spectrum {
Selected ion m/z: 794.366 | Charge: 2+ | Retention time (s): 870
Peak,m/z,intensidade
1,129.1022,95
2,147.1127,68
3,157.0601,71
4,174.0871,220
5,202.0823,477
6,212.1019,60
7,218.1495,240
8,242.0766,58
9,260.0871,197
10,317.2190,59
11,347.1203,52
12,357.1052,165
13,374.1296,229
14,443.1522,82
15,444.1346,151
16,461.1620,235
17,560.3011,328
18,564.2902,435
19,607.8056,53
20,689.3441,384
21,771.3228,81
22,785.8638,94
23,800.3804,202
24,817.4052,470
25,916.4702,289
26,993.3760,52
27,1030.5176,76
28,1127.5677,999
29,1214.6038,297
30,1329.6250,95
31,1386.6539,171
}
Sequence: NSGDSPNVQEGGEVAK
How sure: 0.99
Modifications: none; Calculated monoisotopic mass: 1586.7172 Da; Intensity explained: 98%; Bonds covered: 12 of 15; Source protein: MSP domain-containing protein (NEZAVI_LOCUS1625, A0A9P0GWH2); Precursor neutral mass: 1586.717 Da
Peaks accounted for:
129.10,y1-H2O
147.11,y1
174.09,a2
202.08,b2
212.10,internal PN
218.15,y2
242.08,b3-NH3
260.09,internal SGD
317.22,y3
347.12,internal SGDS
357.11,b4-NH3
374.13,b4
443.15,b5-H2O
444.13,b5-NH3
461.16,b5
560.30,y6
564.29,y11²⁺
607.81,y12²⁺
689.34,y7
771.32,b8
785.86,prec-NH3²⁺
800.38,y8-NH3
817.41,y8
916.47,y9
1030.52,y10
1127.57,y11
1214.60,y12
1329.63,y13
1386.65,y14

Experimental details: In terms of species, the sample is from Nezara viridula. Experimental condition: material: salivary glands; sex and stage: mature female; extract: soluble protein extract, trypsin digest. For digestion, trypsin was used. For these measurements the instrument was Q Exactive Plus.